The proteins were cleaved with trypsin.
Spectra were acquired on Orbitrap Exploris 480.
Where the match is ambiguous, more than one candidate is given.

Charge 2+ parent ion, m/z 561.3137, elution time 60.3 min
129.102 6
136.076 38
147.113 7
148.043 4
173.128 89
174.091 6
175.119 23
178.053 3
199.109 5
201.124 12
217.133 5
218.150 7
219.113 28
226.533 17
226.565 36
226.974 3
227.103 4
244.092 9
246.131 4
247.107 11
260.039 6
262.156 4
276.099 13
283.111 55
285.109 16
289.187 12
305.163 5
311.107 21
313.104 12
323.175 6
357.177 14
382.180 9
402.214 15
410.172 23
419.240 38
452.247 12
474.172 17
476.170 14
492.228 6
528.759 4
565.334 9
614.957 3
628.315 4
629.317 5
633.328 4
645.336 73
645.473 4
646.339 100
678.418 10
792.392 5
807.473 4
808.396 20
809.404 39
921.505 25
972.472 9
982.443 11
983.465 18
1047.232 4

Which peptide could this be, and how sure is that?
SINELLYAAK (high)

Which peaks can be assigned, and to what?
y1-H2O (129.102), imm(Y) (136.076), y1 (147.113), a2 (173.128), b2 (201.124), y2 (218.150), y3 (289.187), INE internal (357.177), y4 (452.247), y5 (565.334), y6 (678.418), y8 (921.505)
Looks chimeric with: M(+15.99)YYPEPFR, charge 2, m/z 559.75; its peaks: y1 (175.119), b2 (311.107), y3 (419.240), b3 (474.172), y5 (645.336), y6 (808.396)